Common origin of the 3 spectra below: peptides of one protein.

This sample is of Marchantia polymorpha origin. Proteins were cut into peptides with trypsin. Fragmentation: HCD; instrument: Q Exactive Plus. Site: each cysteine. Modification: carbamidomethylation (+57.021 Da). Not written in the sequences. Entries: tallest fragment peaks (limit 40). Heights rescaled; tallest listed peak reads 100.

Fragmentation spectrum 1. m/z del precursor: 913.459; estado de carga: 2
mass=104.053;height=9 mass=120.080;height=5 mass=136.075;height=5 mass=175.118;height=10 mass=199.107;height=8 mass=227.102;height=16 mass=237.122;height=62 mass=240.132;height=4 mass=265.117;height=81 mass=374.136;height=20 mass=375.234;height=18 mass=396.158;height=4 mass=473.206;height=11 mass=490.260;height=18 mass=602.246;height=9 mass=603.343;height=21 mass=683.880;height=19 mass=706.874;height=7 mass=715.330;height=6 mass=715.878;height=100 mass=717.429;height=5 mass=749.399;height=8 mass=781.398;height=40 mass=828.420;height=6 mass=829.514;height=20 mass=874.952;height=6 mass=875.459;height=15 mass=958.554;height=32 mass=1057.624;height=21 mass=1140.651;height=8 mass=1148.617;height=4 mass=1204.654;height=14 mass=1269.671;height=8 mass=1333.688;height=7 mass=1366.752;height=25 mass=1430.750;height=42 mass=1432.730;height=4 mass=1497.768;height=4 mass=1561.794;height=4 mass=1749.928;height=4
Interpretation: TYMPEM[+15.9949]VELLIDSIR (prob. 99%)
Ion assignments:
- 175.118: y1 +R
- 375.234: y3 +SI
- 490.260: y4 +D
- 603.343: y5 +I
- 829.514: y7 +LL
- 958.554: y8 +E
- 1057.624: y9 +V
- 1204.654: y10 +M[+15.9949]
- 1333.688: y11 +E
- 1430.750: y12 +P
- 715.878: y12++
- 1561.794: y13 +M
- 781.398: y13++
- 265.117: b2 +TY
- 396.158: b3 +M
- 1140.651: y10-CH4SO
- 1366.752: y12-CH4SO
- 683.880: y12-CH4SO++
- 706.874: y12-H2O++
- 749.399: y13-CH4SO++
- 237.122: a2
- 199.107: int(PE-CO)
- 227.102: int(PE)
- 374.136: int(PEM[+15.9949])
- 473.206: int(PEM[+15.9949]V)
- 602.246: int(PEM[+15.9949]VE)
- 715.330: int(PEM[+15.9949]VEL)
- 104.053: immonium M
- 136.075: immonium Y

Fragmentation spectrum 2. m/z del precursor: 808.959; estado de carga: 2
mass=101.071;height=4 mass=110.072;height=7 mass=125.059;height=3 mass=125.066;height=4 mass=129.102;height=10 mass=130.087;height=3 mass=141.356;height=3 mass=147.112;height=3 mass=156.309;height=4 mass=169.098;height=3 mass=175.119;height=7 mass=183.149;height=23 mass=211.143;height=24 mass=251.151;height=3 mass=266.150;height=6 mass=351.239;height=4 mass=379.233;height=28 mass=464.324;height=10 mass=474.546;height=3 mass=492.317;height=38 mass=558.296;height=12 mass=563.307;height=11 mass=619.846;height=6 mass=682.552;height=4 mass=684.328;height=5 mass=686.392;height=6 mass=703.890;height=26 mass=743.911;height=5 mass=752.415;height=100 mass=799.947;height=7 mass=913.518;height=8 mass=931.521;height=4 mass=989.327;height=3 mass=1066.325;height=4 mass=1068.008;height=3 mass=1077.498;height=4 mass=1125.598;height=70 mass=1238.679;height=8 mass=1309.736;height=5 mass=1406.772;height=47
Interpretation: LPPALPDQVKPGQTR (prob. 99%)
Ion assignments:
- 175.119: y1 +R
- 558.296: y5
- 686.392: y6 +K
- 913.518: y8 +QV
- 1125.598: y10 +PD
- 563.307: y10++
- 1238.679: y11 +L
- 619.846: y11++
- 1406.772: y13 +PA
- 703.890: y13++
- 752.415: y14++ +P
- 211.143: b2 +LP
- 379.233: b4 +PA
- 492.317: b5 +L
- 931.521: b9
- 183.149: a2
- 351.239: a4
- 464.324: a5
- 799.947: precursor-H2O++
- 169.098: int(PA)
- 266.150: int(PPA)
- 101.071: immonium Q

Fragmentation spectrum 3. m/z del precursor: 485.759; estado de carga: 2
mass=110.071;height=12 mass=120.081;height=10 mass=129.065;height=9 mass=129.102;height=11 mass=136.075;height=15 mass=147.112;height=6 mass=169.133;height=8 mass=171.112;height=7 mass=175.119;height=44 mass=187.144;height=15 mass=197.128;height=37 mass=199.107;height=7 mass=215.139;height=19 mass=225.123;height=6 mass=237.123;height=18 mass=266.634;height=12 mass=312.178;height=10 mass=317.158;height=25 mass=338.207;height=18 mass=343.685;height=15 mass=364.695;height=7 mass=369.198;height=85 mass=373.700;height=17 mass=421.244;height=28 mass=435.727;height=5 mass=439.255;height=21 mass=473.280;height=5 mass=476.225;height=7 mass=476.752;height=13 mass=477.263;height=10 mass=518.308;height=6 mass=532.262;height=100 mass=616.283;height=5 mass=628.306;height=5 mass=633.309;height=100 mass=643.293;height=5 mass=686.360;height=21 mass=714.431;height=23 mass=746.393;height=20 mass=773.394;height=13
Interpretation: [-17.0265]-QILTYGHR (prob. 99%)
Ion assignments:
- 175.119: y1 +R
- 312.178: y2 +H
- 369.198: y3 +G
- 532.262: y4 +Y
- 266.634: y4++
- 633.309: y5 +T
- 317.158: y5++
- 746.393: y6 +L
- 373.700: y6++
- 225.123: b2 +[-17.0265]-QI
- 338.207: b3 +L
- 439.255: b4 +T
- 616.283: y5-NH3
- 364.695: y6-H2O++
- 421.244: b4-H2O
- 197.128: a2
- 476.752: precursor-H2O++
- 187.144: int(LT-CO)
- 215.139: int(LT)
- 110.071: immonium H
- 136.075: immonium Y

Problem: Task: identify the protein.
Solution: Alpha-MPP (AXG93_2931s1140, A0A176VX73).

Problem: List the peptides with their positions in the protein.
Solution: LPPALPDQVKPGQTR (71-85), TYMPEMVELLIDSIR (174-188), QILTYGHR (452-459).

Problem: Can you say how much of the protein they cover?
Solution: Residues covered: 38; residues in the protein: 527; coverage: 7%.